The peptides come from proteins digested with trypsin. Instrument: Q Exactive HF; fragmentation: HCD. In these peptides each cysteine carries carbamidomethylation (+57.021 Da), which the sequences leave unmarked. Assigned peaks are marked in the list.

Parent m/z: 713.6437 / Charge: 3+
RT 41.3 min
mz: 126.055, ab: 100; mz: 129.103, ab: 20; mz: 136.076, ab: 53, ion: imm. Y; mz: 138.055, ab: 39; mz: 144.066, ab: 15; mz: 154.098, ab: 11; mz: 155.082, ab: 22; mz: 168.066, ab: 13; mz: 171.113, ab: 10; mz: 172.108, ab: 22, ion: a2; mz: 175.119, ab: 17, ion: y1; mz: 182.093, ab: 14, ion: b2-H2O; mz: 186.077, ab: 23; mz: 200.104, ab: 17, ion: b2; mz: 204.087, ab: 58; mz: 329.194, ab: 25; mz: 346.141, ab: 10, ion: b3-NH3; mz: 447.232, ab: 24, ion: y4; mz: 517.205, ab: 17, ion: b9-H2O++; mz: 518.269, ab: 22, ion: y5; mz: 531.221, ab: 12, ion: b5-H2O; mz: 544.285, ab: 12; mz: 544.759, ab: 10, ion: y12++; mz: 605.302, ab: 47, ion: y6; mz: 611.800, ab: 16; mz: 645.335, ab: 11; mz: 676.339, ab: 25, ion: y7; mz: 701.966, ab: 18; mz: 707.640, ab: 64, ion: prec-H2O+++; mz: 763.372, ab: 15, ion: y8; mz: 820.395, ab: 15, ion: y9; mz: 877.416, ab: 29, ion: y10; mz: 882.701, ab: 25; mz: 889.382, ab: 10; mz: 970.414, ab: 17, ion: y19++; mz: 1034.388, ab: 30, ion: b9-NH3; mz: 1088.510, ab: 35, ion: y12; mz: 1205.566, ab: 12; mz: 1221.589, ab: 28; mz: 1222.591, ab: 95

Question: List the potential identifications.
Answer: QAYADYHSDPNGGSASAGQSR (firm)

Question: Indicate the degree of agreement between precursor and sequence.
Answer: The calculated value is m/z 713.6423, and the resulting error is +2.0 ppm.

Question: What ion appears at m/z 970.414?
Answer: The peak at m/z 970.414 is the ion y19++, which here means the last 19 residues (YADYHSDPNGGSASAGQSR), charge 2+.

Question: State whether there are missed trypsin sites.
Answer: Count: 0.

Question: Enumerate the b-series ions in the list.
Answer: b2.